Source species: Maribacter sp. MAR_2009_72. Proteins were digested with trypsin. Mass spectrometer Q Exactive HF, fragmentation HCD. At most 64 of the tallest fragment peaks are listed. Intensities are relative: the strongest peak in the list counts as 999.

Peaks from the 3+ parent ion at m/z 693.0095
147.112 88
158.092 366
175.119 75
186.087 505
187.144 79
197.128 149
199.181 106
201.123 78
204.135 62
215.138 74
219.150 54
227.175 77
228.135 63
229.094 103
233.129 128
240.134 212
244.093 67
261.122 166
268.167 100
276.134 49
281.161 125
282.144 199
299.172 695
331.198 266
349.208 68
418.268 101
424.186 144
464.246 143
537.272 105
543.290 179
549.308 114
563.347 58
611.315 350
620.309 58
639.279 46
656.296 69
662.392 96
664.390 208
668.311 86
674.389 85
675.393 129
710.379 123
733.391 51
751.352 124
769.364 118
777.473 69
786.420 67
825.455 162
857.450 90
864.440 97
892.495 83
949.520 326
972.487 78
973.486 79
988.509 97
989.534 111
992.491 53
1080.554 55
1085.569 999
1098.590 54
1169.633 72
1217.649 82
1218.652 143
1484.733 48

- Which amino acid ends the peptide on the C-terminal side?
  It is lysine (K).

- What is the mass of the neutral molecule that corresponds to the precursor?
  The m/z less the proton mass (1.00728), all multiplied by 3, is 2076.007 Da.

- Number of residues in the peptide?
  Residues: 19.

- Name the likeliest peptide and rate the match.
  #1 ANNQDLINNMGN[Deamidated]LTTLTTK: 99%

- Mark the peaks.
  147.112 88 y1
158.092 366 a2
175.119 75 none
186.087 505 b2
187.144 79 none
197.128 149 none
199.181 106 none
201.123 78 none
204.135 62 none
215.138 74 none
219.150 54 none
227.175 77 none
228.135 63 none
229.094 103 none
233.129 128 none
240.134 212 none
244.093 67 none
261.122 166 none
268.167 100 none
276.134 49 none
281.161 125 none
282.144 199 none
299.172 695 none
331.198 266 y3-H2O
349.208 68 y3
418.268 101 none
424.186 144 none
464.246 143 none
537.272 105 none
543.290 179 none
549.308 114 none
563.347 58 y5
611.315 350 none
620.309 58 none
639.279 46 b6-NH3
656.296 69 b6
662.392 96 none
664.390 208 y6
668.311 86 none
674.389 85 none
675.393 129 none
710.379 123 none
733.391 51 none
751.352 124 none
769.364 118 none
777.473 69 y7
786.420 67 none
825.455 162 none
857.450 90 none
864.440 97 none
892.495 83 y8
949.520 326 y9
972.487 78 none
973.486 79 none
988.509 97 none
989.534 111 none
992.491 53 none
1080.554 55 y10
1085.569 999 none
1098.590 54 none
1169.633 72 none
1217.649 82 none
1218.652 143 none
1484.733 48 none

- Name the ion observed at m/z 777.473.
  For m/z 777.473, the assignment is y7: the last 7 residues (LTTLTTK), charge 1+.